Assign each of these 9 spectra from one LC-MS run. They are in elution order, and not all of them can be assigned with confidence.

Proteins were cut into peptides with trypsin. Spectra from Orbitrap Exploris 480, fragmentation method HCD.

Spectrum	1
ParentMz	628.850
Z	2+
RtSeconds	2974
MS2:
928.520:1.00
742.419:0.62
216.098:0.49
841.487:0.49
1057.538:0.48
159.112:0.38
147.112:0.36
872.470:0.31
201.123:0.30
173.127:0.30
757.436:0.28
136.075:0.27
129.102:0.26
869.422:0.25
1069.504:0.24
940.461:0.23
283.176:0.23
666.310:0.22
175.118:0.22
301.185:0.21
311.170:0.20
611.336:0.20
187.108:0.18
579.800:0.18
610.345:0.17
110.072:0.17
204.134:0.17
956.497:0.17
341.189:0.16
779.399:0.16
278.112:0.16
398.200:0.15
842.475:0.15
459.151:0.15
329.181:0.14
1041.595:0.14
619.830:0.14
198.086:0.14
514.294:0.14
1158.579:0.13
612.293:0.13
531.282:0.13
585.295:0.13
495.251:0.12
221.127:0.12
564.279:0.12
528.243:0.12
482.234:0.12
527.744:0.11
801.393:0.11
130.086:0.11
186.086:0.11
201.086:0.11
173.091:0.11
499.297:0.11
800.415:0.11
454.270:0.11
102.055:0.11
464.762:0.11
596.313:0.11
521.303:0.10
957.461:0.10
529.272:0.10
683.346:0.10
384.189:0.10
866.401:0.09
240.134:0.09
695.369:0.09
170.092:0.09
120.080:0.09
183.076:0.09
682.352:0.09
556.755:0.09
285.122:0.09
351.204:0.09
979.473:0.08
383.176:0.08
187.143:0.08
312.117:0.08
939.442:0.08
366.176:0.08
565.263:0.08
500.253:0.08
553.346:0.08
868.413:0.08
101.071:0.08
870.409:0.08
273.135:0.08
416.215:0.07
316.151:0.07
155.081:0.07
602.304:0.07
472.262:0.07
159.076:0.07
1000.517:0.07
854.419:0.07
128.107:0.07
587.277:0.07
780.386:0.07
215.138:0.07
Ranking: {"GGTLSVDPNIRK": "45%", "GGTLSVDPNLRK": "45%"}
Mass alone cannot separate the I and L versions.
Annotation (top candidate): 147.112 = y1+; 742.419 = y6+; 841.487 = y7+; 928.520 = y8+; 464.762 = y8++; 1041.595 = y9+; 521.303 = y9++; 216.098 = b3+; 329.181 = b4+; 416.215 = b5+; 129.102 = y1-H2O+; 130.086 = y1-NH3+; 198.086 = b3-H2O+; 311.170 = b4-H2O+; 398.200 = b5-H2O+; 612.293 = b7-H2O+; 301.185 = a4+

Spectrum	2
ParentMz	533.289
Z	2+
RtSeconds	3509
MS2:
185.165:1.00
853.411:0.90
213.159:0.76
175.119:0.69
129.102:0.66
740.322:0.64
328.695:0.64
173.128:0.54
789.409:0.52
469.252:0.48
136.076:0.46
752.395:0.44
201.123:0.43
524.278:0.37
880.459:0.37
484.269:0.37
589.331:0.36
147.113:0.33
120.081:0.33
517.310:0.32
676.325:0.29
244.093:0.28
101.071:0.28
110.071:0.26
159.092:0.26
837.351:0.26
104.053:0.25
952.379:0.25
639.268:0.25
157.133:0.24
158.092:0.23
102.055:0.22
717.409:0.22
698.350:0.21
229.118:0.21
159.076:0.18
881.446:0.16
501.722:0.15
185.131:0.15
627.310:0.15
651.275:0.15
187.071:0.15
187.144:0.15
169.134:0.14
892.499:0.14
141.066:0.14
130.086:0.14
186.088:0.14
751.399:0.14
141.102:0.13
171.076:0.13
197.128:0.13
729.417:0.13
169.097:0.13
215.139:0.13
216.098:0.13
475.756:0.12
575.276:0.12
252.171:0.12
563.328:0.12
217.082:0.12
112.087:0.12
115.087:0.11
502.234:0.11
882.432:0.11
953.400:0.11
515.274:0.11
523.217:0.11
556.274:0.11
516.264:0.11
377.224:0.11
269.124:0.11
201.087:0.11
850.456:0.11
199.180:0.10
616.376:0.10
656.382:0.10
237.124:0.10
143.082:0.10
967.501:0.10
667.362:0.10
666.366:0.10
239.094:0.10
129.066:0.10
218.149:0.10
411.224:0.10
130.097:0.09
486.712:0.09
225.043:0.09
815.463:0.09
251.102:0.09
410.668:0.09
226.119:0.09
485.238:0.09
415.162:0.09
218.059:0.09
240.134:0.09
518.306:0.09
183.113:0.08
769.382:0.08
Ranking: {"QGYTVTIAGR": "75%"}
Annotation: 175.119 = y1+; 517.310 = y5+; 616.376 = y6+; 469.252 = y9++; 186.088 = b2+; 101.071 = a1+; 158.092 = a2+; 524.278 = precursor-H2O++; 112.087 = immonium R-NH3; 136.076 = immonium Y

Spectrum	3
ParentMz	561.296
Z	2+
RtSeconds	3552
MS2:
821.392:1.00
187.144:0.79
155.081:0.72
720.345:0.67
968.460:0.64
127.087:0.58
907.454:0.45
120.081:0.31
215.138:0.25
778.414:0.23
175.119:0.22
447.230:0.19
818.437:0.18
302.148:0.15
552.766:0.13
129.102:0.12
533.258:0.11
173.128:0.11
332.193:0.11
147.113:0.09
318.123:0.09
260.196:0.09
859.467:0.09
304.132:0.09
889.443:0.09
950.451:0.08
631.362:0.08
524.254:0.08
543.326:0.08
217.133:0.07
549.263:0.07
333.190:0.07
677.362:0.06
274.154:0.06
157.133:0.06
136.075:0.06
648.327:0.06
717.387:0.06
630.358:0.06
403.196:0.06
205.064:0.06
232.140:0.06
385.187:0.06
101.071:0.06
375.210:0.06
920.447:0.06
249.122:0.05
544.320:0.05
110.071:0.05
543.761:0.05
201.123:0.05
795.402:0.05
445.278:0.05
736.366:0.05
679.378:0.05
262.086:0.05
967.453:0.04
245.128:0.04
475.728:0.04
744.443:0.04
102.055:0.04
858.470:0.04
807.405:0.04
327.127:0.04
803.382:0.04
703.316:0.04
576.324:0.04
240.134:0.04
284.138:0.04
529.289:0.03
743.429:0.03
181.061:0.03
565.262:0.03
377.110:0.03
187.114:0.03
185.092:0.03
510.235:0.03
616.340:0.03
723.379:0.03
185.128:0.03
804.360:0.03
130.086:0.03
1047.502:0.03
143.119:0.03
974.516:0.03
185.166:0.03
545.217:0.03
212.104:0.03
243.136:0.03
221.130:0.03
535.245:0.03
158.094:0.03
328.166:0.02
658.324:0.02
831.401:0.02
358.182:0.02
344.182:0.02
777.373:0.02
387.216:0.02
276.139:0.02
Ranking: {"TLETTMIGQK": "99%"}
Theoretical neutral mass: 1120.5798 Da
Matched intensity: 23%
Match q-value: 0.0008
Annotation: 147.113 = y1+; 332.193 = y3+; 445.278 = y4+; 576.324 = y5+; 677.362 = y6+; 778.414 = y7+; 907.454 = y8+; 215.138 = b2+; 344.182 = b3+; 129.102 = y1-H2O+; 130.086 = y1-NH3+; 889.443 = y8-H2O+; 187.144 = a2+; 101.071 = immonium Q; 102.055 = immonium E
Apparently also in the isolation window: GPFTC(cam)LNSAR, charge 2, m/z 561.77; its peaks: 155.081 = b2+; 175.119 = y1+; 302.148 = b3+; 333.190 = y3+; 403.196 = b4+; 447.230 = y4+; 720.345 = y6+; 821.392 = y7+; 968.460 = y8+

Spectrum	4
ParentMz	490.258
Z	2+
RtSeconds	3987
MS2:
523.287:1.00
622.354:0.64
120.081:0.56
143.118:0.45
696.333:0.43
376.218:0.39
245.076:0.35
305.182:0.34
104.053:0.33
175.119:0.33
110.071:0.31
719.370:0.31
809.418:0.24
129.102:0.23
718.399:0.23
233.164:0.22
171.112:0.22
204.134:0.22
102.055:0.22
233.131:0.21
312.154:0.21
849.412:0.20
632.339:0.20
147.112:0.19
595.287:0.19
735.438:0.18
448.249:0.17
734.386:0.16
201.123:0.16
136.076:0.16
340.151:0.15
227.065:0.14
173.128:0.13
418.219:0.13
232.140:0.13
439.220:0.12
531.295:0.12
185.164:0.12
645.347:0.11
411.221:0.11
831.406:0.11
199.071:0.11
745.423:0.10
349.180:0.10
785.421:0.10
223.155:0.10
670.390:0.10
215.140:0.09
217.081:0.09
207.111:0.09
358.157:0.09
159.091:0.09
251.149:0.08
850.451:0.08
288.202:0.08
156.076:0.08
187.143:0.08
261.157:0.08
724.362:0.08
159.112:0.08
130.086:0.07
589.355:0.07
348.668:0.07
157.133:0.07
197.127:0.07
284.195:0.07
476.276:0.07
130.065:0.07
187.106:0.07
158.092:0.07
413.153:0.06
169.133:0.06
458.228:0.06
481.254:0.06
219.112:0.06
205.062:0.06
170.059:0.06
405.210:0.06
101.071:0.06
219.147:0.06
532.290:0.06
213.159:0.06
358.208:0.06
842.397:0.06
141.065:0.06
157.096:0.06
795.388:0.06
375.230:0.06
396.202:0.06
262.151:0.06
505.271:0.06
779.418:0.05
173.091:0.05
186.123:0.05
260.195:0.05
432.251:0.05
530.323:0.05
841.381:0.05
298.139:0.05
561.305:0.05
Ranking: {"EDIVFATGK": "99%"}
Theoretical neutral mass: 978.5022 Da
Matched intensity: 36%
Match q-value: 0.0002
Annotation: 147.112 = y1+; 204.134 = y2+; 305.182 = y3+; 376.218 = y4+; 523.287 = y5+; 622.354 = y6+; 735.438 = y7+; 245.076 = b2+; 358.157 = b3+; 129.102 = y1-H2O+; 130.086 = y1-NH3+; 186.123 = y2-H2O+; 187.106 = y2-NH3+; 358.208 = y4-H2O+; 505.271 = y5-H2O+; 227.065 = b2-H2O+; 340.151 = b3-H2O+; 439.220 = b4-H2O+; 102.055 = a1+; 217.081 = a2+; 481.254 = precursor-H2O++; 120.081 = immonium F

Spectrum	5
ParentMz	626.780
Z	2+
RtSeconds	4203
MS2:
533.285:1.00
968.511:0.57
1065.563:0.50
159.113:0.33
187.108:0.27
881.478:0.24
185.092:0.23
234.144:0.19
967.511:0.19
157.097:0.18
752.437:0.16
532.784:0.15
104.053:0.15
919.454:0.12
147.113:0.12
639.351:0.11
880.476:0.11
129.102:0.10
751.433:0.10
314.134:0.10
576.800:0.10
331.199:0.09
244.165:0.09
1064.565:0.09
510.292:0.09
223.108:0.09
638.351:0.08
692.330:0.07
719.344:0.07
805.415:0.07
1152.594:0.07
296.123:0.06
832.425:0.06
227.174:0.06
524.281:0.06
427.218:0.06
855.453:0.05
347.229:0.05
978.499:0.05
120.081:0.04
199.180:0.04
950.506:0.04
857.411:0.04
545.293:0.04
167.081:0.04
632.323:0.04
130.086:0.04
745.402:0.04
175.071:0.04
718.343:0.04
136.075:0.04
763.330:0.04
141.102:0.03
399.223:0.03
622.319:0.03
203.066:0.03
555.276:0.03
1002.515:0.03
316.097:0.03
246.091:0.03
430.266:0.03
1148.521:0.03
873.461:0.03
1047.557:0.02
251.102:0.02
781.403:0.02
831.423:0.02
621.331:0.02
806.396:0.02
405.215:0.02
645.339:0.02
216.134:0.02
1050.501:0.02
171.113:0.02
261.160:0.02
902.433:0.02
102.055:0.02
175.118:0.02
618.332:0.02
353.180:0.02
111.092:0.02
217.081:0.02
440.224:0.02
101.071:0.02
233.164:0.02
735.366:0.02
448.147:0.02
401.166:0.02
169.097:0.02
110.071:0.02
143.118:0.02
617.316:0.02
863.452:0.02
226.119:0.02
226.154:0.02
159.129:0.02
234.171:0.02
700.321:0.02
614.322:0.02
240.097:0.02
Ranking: {"DSMNLM(ox)DVSPK": "90%"}
Theoretical neutral mass: 1251.5475 Da
Matched intensity: 15%
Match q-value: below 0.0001
Annotation: 147.113 = y1+; 244.165 = y2+; 331.199 = y3+; 430.266 = y4+; 545.293 = y5+; 692.330 = y6+; 805.415 = y7+; 919.454 = y8+; 1050.501 = y9+; 203.066 = b2+; 448.147 = b4+; 129.102 = y1-H2O+; 130.086 = y1-NH3+; 226.154 = y2-H2O+; 855.453 = y8-CH4SO+; 902.433 = y8-NH3+; 316.097 = b3-H2O+; 175.071 = a2+; 104.053 = immonium M
Apparently also in the isolation window: VSPSEIQYLSK, charge 2, m/z 625.83; its peaks: 187.108 = b2+; 234.144 = y2+; 347.229 = y3+; 510.292 = y4+; 638.351 = y5+; 751.433 = y6+; 880.476 = y7+; 967.511 = y8+; 1064.565 = y9+

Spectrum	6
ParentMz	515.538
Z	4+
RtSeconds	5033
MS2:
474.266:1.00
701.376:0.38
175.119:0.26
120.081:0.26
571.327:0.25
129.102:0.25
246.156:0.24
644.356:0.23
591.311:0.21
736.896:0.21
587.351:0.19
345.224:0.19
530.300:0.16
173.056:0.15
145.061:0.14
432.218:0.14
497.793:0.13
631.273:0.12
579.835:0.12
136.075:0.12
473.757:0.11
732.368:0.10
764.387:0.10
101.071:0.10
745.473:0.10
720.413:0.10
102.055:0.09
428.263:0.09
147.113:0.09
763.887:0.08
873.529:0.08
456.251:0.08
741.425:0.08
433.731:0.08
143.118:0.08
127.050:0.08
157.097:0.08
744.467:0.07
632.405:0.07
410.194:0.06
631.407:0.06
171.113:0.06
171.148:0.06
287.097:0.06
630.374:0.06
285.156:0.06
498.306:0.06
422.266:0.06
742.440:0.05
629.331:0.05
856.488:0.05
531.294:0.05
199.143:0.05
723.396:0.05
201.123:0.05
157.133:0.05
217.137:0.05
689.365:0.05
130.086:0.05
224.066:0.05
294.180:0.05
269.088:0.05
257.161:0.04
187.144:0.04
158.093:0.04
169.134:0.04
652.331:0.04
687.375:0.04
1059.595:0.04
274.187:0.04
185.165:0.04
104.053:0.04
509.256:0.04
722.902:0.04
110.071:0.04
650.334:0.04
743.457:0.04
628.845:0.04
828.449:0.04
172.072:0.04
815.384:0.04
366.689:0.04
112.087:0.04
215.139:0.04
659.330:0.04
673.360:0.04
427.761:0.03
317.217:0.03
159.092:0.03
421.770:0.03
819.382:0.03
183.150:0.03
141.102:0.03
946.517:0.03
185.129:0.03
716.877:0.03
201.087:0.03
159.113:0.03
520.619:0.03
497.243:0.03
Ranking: {"VVLDRHPEIVENAIEAVR": "99%"}
Theoretical neutral mass: 2058.1222 Da
Matched intensity: 45%
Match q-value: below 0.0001
Annotation: 175.119 = y1+; 274.187 = y2+; 345.224 = y3+; 474.266 = y4+; 587.351 = y5+; 294.180 = y5++; 199.143 = b2+; 720.413 = b6+; 946.517 = b8+; 473.757 = b8++; 1059.595 = b9+; 530.300 = b9++; 579.835 = b10++; 644.356 = b11++; 701.376 = b12++; 736.896 = b13++; 158.093 = y1-NH3+; 257.161 = y2-NH3+; 456.251 = y4-H2O+; 571.327 = b10-NH3++; 171.148 = a2+; 143.118 = internal-AV-CO; 157.133 = internal-AI-CO; 171.113 = internal-AV; 185.129 = internal-AI; 201.087 = internal-EA; 102.055 = immonium E; 110.071 = immonium H; 112.087 = immonium R-NH3

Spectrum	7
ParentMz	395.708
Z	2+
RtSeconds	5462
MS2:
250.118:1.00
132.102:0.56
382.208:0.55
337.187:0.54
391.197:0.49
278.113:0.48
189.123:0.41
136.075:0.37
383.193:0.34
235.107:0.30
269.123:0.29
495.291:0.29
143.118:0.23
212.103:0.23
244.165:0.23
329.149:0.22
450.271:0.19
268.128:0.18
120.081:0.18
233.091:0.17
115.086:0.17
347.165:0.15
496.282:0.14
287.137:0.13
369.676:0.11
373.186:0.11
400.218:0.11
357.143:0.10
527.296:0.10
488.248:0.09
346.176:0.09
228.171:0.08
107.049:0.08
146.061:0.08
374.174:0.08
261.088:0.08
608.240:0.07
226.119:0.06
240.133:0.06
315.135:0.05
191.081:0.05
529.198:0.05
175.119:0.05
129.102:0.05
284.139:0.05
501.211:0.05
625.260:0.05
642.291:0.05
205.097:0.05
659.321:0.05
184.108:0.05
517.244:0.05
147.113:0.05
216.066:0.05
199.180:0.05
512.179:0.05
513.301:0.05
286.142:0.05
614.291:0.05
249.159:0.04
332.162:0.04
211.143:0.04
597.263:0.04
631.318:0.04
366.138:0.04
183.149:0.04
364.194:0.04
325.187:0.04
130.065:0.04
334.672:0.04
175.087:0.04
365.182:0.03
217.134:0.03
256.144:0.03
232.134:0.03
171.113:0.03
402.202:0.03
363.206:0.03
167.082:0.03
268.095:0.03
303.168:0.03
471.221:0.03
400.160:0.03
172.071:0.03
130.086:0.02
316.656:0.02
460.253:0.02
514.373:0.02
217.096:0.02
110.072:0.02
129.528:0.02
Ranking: {"NYLPNGL": "99%"}
Theoretical neutral mass: 789.4021 Da
Matched intensity: 53%
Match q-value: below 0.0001
Annotation: 132.102 = y1+; 189.123 = y2+; 303.168 = y3+; 400.218 = y4+; 513.301 = y5+; 278.113 = b2+; 391.197 = b3+; 488.248 = b4+; 659.321 = b6+; 171.113 = y2-H2O+; 286.142 = y3-NH3+; 382.208 = y4-H2O+; 383.193 = y4-NH3+; 496.282 = y5-NH3+; 261.088 = b2-NH3+; 373.186 = b3-H2O+; 374.174 = b3-NH3+; 471.221 = b4-NH3+; 642.291 = b6-NH3+; 250.118 = a2+; 363.206 = a3+; 460.253 = a4+; 631.318 = a6+; 172.071 = internal-NG; 183.149 = internal-LP-CO; 184.108 = internal-PN-CO; 211.143 = internal-LP; 212.103 = internal-PN; 269.123 = internal-PNG; 325.187 = internal-LPN; 136.075 = immonium Y

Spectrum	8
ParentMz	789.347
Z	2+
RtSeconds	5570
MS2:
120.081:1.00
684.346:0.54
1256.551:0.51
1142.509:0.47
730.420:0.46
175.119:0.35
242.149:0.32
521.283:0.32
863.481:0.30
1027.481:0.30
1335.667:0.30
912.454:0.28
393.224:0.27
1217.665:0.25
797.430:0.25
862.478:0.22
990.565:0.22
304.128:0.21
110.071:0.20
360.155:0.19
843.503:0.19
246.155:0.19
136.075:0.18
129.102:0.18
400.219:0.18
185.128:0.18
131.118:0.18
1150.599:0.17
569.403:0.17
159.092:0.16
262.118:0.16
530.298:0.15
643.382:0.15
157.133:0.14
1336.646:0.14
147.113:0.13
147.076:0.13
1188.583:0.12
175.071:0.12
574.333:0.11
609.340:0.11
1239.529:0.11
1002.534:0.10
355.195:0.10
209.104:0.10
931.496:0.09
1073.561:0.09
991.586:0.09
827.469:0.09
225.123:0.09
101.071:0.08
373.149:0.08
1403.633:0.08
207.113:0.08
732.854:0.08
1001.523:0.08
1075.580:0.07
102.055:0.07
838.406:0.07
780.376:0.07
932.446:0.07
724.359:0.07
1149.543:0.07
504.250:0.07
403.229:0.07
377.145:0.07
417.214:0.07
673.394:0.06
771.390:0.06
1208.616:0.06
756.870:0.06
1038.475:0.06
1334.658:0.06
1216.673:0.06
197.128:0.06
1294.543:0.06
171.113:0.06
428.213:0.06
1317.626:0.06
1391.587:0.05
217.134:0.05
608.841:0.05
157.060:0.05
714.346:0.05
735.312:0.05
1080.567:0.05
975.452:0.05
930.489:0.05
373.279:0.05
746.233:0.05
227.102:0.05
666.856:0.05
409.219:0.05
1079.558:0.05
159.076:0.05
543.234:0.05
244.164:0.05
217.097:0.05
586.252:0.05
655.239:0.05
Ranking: {"SSFNDDDLYQFAR": "99%"}
Theoretical neutral mass: 1576.6794 Da
Matched intensity: 39%
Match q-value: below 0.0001
Annotation: 175.119 = y1+; 246.155 = y2+; 393.224 = y3+; 521.283 = y4+; 684.346 = y5+; 797.430 = y6+; 912.454 = y7+; 1027.481 = y8+; 1142.509 = y9+; 1256.551 = y10+; 175.071 = b2+; 504.250 = y4-NH3+; 1239.529 = y10-NH3+; 157.060 = b2-H2O+; 304.128 = b3-H2O+; 147.076 = a2+; 377.145 = internal-FND; 101.071 = immonium Q; 120.081 = immonium F; 136.075 = immonium Y
Apparently also in the isolation window: IGEQC(cam)FIGVNATLR, charge 2, m/z 789.41; its peaks: 171.113 = b2+; 428.213 = b4+; 574.333 = y5+; 673.394 = y6+; 730.420 = y7+; 735.312 = b6+; 843.503 = y8+; 990.565 = y9+; 1150.599 = y10+

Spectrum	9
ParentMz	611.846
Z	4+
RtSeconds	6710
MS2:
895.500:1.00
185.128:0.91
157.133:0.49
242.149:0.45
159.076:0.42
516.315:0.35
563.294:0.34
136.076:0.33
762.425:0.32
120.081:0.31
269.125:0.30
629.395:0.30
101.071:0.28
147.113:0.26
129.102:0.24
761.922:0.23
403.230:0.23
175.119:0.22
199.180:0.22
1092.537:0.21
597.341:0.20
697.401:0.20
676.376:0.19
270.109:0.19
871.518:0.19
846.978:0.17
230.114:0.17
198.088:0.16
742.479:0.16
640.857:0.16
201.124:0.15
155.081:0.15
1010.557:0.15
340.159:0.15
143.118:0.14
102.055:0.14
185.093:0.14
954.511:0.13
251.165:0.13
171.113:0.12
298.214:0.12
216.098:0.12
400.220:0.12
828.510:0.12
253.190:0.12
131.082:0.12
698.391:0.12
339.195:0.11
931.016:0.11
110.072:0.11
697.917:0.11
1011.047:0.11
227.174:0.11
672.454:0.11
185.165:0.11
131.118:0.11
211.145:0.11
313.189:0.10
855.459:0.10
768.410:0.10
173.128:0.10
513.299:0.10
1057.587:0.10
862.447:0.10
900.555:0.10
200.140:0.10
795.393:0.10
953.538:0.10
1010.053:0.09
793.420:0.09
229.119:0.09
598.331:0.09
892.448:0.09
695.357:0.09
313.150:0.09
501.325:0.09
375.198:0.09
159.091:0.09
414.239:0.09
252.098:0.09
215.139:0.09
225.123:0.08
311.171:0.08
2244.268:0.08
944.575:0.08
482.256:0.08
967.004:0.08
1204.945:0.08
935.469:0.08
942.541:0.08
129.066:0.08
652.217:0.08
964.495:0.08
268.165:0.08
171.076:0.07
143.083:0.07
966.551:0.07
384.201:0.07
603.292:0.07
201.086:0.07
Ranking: {"LAIQSAAPGLELSHLDVLDAVRR": "99%"}
Theoretical neutral mass: 2443.3547 Da
Matched intensity: 36%
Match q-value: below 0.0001
Annotation: 175.119 = y1+; 501.325 = y4+; 251.165 = y4++; 828.510 = y7+; 597.341 = y10++; 640.857 = y11++; 697.401 = y12++; 761.922 = y13++; 846.978 = y15++; 895.500 = y16++; 931.016 = y17++; 1010.053 = y19++; 185.128 = b2+; 298.214 = b3+; 513.299 = b5+; 1057.587 = b21++; 157.133 = a2+; 230.114 = internal-SAA; 268.165 = internal-PGL; 313.189 = internal-AIQ; 400.220 = internal-AIQS; 101.071 = immonium Q; 102.055 = immonium E; 110.072 = immonium H; 762.425 = y13++ isotope; 1010.557 = y19++ isotope